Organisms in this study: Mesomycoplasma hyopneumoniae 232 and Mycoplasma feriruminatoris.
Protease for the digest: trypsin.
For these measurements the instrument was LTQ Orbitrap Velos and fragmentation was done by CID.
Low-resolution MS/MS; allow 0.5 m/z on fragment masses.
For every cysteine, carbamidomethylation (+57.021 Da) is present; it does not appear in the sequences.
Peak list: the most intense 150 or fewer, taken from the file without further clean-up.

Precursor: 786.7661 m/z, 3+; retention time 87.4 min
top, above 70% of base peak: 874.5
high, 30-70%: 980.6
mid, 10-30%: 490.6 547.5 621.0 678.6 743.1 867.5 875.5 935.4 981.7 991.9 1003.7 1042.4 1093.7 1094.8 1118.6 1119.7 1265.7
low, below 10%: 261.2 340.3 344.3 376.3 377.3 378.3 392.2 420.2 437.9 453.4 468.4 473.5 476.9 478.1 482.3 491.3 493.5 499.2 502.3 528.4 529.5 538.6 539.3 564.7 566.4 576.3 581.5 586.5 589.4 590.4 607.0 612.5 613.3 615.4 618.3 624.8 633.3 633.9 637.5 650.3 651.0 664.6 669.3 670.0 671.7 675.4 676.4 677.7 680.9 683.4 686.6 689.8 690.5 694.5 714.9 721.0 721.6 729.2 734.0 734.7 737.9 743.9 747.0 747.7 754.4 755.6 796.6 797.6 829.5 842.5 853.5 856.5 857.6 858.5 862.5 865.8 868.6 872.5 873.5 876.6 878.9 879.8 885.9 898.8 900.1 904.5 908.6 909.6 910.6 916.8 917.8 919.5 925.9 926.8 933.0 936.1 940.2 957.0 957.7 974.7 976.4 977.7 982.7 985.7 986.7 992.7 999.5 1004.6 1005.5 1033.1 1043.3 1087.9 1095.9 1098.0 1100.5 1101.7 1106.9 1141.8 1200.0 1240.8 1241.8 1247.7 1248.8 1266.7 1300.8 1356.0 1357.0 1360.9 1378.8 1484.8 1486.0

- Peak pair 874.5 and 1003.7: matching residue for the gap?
  Difference 129.2, in line with glutamate (E) (residue mass 129.0).

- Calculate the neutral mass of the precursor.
  It is 2357.276 Da, since (m/z − 1.00728) × 3 gives that value.

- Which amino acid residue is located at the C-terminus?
  Lysine (K)

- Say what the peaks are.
  - 377.3: y3
- 378.3: y3 M+1
- 528.4: b5
- 529.5: b5 M+1
- 547.5: b10++
- 589.4: y5
- 621.0: b11++
- 633.3: y11++
- 676.4: y6
- 678.6: b12++
- 743.1: b13++
- 754.4: b7
- 856.5: y8-H2O
- 867.5: b8 or y15++
- 874.5: y8
- 875.5: y8 M+1
- 935.4: b17++
- 980.6: b9
- 981.7: b9 M+1
- 991.9: b18++
- 1003.7: y9
- 1004.6: y9 M+1
- 1042.4: b19++
- 1093.7: b10
- 1094.8: b10 M+1
- 1106.9: b20++
- 1118.6: y10
- 1119.7: y10 M+1
- 1240.8: b11
- 1241.8: b11 M+1
- 1265.7: y11
- 1266.7: y11 M+1
- 1378.8: y12
- 1484.8: b13
- 1486.0: b13 M+1

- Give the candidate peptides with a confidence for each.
  1. ALSQKPEIIIFDEPTSVLTEK	99%